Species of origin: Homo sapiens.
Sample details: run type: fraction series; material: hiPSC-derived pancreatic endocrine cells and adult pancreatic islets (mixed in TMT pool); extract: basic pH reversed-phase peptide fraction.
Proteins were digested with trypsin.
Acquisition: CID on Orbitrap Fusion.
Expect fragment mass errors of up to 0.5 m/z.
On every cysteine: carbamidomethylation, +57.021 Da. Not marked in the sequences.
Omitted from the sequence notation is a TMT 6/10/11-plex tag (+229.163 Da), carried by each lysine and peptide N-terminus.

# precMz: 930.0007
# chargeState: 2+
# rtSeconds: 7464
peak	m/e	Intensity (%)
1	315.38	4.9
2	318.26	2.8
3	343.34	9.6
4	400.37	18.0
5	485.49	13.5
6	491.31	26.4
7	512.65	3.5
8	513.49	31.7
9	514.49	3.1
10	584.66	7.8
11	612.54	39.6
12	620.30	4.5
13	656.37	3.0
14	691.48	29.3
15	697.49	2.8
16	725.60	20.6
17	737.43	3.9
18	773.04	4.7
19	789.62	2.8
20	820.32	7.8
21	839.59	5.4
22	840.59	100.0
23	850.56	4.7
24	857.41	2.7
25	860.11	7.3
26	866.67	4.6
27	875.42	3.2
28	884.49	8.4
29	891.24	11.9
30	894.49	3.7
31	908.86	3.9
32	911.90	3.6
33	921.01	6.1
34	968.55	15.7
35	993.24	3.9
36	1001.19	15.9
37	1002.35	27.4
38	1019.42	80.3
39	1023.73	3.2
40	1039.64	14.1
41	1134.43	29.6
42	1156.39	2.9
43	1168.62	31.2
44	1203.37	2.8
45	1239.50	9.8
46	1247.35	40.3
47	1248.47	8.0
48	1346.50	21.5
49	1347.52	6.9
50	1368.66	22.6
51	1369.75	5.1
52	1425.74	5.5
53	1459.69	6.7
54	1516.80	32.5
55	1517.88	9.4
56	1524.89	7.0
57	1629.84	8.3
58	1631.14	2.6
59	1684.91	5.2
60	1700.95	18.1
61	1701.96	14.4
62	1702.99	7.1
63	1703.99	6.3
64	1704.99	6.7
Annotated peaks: 491.31 y4, 620.30 y5, 691.48 y6, 820.32 y7, 891.24 y8, 1019.42 y9, 1134.43 y10, 1247.35 y11, 1346.50 y12, 1459.69 y13, 1516.80 y14, 343.34 b1, 400.37 b2, 513.49 b3, 612.54 b4, 725.60 b5, 840.59 b6, 968.55 b7, 1039.64 b8, 1168.62 b9, 1239.50 b10, 1368.66 b11, 1425.74 b12, 1524.89 b13, 1684.91 b14, 318.26 y2-NH3, 1002.35 y9-NH3, 315.38 a1, 485.49 a3, 697.49 a5, 921.01 parent-H2O++, 514.49 b3 isotope, 1248.47 y11 isotope, 1347.52 y12 isotope, 1369.75 b11 isotope, 1517.88 y14 isotope
Match: LGLVLDQAEAEGVCR
Assignment confidence: almost certain
Could also be: none in contention
Elemental formula: C76[13C]4H136N21[15N]O26S | Monoisotopic mass: 1857.9821 Da | Precursor mass error: +2.5 ppm | Bonds covered: 14 of 14 | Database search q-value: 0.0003 | Source protein: Calcyphosin (CAPS, Q13938) | Protein's organism: Homo sapiens | Observed mass: 1857.987 Da | Order taken from the database: none